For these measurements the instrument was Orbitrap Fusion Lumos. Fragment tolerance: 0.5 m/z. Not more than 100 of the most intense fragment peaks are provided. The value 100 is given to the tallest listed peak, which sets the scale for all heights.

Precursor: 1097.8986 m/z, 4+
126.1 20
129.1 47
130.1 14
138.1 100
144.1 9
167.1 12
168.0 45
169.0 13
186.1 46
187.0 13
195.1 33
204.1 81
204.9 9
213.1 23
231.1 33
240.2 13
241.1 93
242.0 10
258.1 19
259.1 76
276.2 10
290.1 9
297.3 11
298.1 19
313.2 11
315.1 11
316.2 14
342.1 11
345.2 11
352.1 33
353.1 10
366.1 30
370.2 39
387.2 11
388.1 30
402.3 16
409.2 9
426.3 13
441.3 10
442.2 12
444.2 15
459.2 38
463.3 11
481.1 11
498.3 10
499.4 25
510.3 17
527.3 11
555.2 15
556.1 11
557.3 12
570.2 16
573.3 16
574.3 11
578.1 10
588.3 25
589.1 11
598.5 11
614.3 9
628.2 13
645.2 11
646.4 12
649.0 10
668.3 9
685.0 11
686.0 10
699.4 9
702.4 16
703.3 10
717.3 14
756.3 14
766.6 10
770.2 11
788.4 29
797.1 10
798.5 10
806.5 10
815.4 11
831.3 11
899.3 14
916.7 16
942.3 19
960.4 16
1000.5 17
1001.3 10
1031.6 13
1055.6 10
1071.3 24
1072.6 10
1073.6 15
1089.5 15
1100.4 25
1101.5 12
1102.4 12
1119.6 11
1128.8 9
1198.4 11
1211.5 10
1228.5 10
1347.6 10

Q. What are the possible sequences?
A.
1. EEEEEGEKEEEEEGQEEEEEEDEGVKS[Phospho]DQAEEGGS[Phospho]EK - very high

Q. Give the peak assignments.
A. {"129.1": "y_1-H2O", "231.1": "a_2", "241.1": "b_2-H2O", "258.1": "y_2-H2O", "259.1": "b_2", "276.2": "y_2", "345.2": "y_3-H3PO4", "370.2": "b_3-H2O", "388.1": "b_3", "402.3": "y_4-H3PO4", "459.2": "y_5-H3PO4", "557.3": "y_5", "588.3": "y_6-H3PO4", "589.1": "y_6-H3PO4 isotope", "628.2": "b_5-H2O", "649.0": "y_11 2+", "717.3": "y_7-H3PO4", "788.4": "y_8-H3PO4", "815.4": "y_7", "942.3": "b_8-H2O", "960.4": "b_8", "1071.3": "b_9-H2O", "1073.6": "prec-H3PO4 4+", "1089.5": "b_9 or b_18 2+", "1198.4": "y_11-H3PO4", "1347.6": "b_11"}

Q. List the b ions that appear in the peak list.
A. b2, b3, b8 and b11.

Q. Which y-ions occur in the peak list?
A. y2, y5, y7 and y11.

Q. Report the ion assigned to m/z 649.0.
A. The signal at m/z 649.0 is annotated y_11 2+: the last 11 residues (SDQAEEGGSEK), charge 2+.